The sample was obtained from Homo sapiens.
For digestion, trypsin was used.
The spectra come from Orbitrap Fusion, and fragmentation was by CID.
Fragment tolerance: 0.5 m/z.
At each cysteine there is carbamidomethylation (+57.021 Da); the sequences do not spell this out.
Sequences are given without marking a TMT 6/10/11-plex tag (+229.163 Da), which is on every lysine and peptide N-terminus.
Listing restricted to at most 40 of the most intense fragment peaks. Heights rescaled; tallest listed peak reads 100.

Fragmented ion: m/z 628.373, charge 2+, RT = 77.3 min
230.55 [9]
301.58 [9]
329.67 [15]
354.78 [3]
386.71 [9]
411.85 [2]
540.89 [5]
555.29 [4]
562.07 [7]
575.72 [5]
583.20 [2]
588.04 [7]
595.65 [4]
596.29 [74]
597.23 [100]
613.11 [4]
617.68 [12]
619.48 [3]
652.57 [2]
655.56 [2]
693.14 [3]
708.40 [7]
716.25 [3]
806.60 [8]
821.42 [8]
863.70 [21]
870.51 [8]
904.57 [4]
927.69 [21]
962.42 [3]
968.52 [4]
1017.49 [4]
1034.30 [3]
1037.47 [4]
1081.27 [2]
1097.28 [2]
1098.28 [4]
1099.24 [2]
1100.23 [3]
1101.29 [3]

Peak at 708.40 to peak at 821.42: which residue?
The spacing comes out at 113.02. That corresponds to leucine or isoleucine (L/I), residue mass 113.08.

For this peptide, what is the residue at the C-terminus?
Arginine [R].

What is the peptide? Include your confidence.
VGPGPALM[Oxidation]LR
Confidence in the match: secure, 99%
Close rivals: n/a

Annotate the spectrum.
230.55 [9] ?
301.58 [9] ?
329.67 [15] ?
354.78 [3] ?
386.71 [9] ?
411.85 [2] ?
540.89 [5] ?
555.29 [4] ?
562.07 [7] ?
575.72 [5] ?
583.20 [2] ?
588.04 [7] ?
595.65 [4] ?
596.29 [74] ?
597.23 [100] ?
613.11 [4] ?
617.68 [12] ?
619.48 [3] ?
652.57 [2] ?
655.56 [2] ?
693.14 [3] ?
708.40 [7] b6
716.25 [3] ?
806.60 [8] ?
821.42 [8] b7
863.70 [21] ?
870.51 [8] y8
904.57 [4] ?
927.69 [21] y9
962.42 [3] ?
968.52 [4] b8
1017.49 [4] ?
1034.30 [3] ?
1037.47 [4] ?
1081.27 [2] ?
1097.28 [2] ?
1098.28 [4] ?
1099.24 [2] ?
1100.23 [3] ?
1101.29 [3] ?

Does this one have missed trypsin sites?
No, none.